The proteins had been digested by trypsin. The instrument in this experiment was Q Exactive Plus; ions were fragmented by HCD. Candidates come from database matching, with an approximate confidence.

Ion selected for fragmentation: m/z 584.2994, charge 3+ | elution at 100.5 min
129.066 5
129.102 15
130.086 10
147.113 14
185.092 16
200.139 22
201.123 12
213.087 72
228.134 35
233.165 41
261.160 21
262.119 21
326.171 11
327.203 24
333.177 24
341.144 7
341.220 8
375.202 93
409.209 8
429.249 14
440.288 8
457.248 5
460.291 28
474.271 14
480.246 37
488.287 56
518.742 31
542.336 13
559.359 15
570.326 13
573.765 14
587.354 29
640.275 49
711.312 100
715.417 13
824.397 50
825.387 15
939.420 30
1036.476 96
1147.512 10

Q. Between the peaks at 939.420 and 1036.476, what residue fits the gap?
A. Subtraction gives 97.056, which matches the residue mass of proline (P) (97.053).

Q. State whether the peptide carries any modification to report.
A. Yes. Modification list: carbamidomethylation on C11.

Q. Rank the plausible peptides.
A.
1) LFNLVQPDIAC[Carbamidomethyl]FGEK - firm, 99%

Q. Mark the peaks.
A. 129.102 [y1-H2O+], 130.086 [y1-NH3+], 147.113 [y1+], 185.092 [int. PD-CO], 200.139 [int. NL-CO], 213.087 [int. PD], 228.134 [int. NL], 233.165 [a2+], 261.160 [b2+], 262.119 [int. FN], 326.171 [int. PDI], 327.203 [int. NLV], 333.177 [y3+], 341.144 [int. QPD], 341.220 [int. LVQ], 375.202 [b3+], 460.291 [a4+], 474.271 [int. FNLV], 480.246 [y4+], 488.287 [b4+], 518.742 [y9++], 559.359 [a5+], 570.326 [b5-NH3+], 573.765 [y10-H2O++], 587.354 [b5+], 640.275 [y5+], 711.312 [y6+], 715.417 [b6+], 824.397 [y7+], 939.420 [y8+], 1036.476 [y9+], 1147.512 [y10-NH3+]

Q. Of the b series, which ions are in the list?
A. b2, b3, b4, b5 and b6.

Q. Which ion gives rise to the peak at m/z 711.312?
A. m/z: 711.312 | Ion: y6+ | Description: the last 6 residues (ACFGEK), charge 1+